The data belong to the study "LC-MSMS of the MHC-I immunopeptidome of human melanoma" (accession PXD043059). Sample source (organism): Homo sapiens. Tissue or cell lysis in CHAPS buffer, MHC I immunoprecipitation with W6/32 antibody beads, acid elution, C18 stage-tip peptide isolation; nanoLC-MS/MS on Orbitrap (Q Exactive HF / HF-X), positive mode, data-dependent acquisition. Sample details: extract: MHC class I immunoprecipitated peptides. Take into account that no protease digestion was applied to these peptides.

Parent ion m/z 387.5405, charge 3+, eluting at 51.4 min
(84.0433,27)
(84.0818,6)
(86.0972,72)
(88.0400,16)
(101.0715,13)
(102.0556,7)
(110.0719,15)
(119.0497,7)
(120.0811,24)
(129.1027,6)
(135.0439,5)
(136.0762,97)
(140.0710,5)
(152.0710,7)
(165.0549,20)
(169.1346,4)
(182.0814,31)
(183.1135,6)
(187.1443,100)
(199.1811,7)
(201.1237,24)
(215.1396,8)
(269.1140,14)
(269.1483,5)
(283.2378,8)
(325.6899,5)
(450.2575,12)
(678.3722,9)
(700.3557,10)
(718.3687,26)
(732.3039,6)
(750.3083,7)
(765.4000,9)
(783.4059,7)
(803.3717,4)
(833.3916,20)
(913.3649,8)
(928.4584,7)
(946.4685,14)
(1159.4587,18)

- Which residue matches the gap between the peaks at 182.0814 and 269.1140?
  A gap of 87.0326 fits serine (S), residue mass 87.0320.

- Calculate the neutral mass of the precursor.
  The neutral mass is 1159.600 Da, from (m/z − 1.00728) × 3.

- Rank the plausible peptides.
  TIIDVRGHSY [confident, 99%]

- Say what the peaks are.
  m/z 182.0814: y1 +Y
m/z 269.1140: y2 +S
m/z 718.3687: y6
m/z 833.3916: y7 +D
m/z 946.4685: y8 +I
m/z 215.1396: b2 +TI
m/z 700.3557: y6-H2O
m/z 928.4584: y8-H2O
m/z 187.1443: a2
m/z 450.2575: int. VRGH
m/z 86.0972: immonium L/I
m/z 88.0400: immonium D
m/z 110.0719: immonium H
m/z 136.0762: immonium Y